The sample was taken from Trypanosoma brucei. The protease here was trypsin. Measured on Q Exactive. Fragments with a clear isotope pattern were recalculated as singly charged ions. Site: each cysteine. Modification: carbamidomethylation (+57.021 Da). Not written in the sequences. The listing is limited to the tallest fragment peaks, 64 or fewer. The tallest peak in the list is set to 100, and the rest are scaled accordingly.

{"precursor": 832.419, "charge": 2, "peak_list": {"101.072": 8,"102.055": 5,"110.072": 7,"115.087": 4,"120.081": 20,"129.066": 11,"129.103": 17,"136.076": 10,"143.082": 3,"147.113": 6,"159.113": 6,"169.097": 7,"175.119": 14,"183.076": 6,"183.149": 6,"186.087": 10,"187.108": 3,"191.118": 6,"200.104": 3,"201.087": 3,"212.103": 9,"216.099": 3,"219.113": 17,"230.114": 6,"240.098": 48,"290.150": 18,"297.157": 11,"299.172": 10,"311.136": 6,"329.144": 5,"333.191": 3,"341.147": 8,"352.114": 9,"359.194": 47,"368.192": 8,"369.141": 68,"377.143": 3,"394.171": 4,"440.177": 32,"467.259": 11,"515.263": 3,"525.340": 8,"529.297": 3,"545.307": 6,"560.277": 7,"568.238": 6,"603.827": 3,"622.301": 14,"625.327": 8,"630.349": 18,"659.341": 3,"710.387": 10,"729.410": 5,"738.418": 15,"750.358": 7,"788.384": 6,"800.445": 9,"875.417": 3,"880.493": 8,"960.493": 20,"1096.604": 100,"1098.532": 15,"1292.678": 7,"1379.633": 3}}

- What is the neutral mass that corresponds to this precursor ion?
  From (m/z − 1.00728) × 2 we get 1662.823 Da.

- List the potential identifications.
  [Gln->pyro-Glu]-QQEAQPAQAVTGLPDK
Probability correct: 99%

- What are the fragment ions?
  [(101.072, "immonium Q"), (102.055, "immonium E"), (129.103, "y1-H2O"), (147.113, "y1"), (169.097, "int(PA)"), (183.076, "int(EA-H2O)"), (200.104, "int(AQ)"), (201.087, "int(EA)"), (212.103, "a2"), (240.098, "b2"), (297.157, "int(AQP)"), (299.172, "int(QAV)"), (311.136, "int(QEA-H2O)"), (329.144, "int(QEA)"), (341.147, "a3"), (352.114, "b3-NH3"), (359.194, "y3"), (368.192, "int(AQPA)"), (369.141, "b3"), (440.177, "b4"), (467.259, "int(PAQAV)"), (529.297, "y5"), (568.238, "b5"), (603.827, "y12-H2O^2"), (630.349, "y6"), (729.410, "y7"), (800.445, "y8"), (1096.604, "y11")]

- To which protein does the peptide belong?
  Serine/threonine-protein phosphatase (Tb05.45E22.710, Q57Z11), residues 175 to 190.